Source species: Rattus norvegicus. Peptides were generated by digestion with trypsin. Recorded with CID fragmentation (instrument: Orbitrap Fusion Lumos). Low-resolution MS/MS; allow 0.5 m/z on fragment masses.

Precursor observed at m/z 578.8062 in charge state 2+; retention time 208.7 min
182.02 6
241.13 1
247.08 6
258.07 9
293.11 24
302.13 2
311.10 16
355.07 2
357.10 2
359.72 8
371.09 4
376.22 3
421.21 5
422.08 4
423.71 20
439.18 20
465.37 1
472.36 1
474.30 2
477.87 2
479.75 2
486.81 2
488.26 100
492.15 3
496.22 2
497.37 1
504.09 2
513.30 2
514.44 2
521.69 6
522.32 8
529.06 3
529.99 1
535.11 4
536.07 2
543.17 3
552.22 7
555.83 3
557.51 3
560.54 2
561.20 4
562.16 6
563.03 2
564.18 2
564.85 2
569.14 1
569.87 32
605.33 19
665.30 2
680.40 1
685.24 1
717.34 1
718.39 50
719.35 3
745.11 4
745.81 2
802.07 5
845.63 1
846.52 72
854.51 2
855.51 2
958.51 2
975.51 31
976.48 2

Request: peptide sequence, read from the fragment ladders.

The precursor ion (m/z 578.8062, charge 2+) has a neutral mass of 1155.598 Da.

y series, C-terminal residue first, counted from water plus a proton (19.018):
y1 182.02: +163.00 = Y
y2 311.10: +129.08 = E
y3 439.18: +128.08 = Q
y4 552.22: +113.04 = L/I
MH+ - last y ion: 604.39 = residues left unassigned

b ladder as read from the N-terminus, with a proton (1.007) as the base:
b2 492.15: +491.14 = perhaps D + F, or D + M(+15.99), or M + M, or V + Y, after taking off the terminal +229.16 (order unknown)
b3 605.33: +113.18 = L/I
b4 718.39: +113.06 = L/I
b5 846.52: +128.13 = Q
b6 975.51: +128.99 = E
Final b -> MH+ less water: 163.08 = Y

That gives <gap 491.14>LLQEY; these steps do not settle the rest. Leu and Ile weigh the same, so both are written L.

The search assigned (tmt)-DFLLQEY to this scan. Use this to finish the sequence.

491.14: (tmt)-DF, 491.258 by calculation
Its calculated mass is 1155.601 Da, and the precursor gives 1155.598.

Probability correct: 99%
Peaks accounted for:
182.02	y1
293.11	y2-H2O
311.10	y2
421.21	y3-H2O
439.18	y3
492.15	b2
552.22	y4
569.87	p-H2O 2+
605.33	b3
718.39	b4
719.35	b4 13C
846.52	b5
975.51	b6
976.48	b6 13C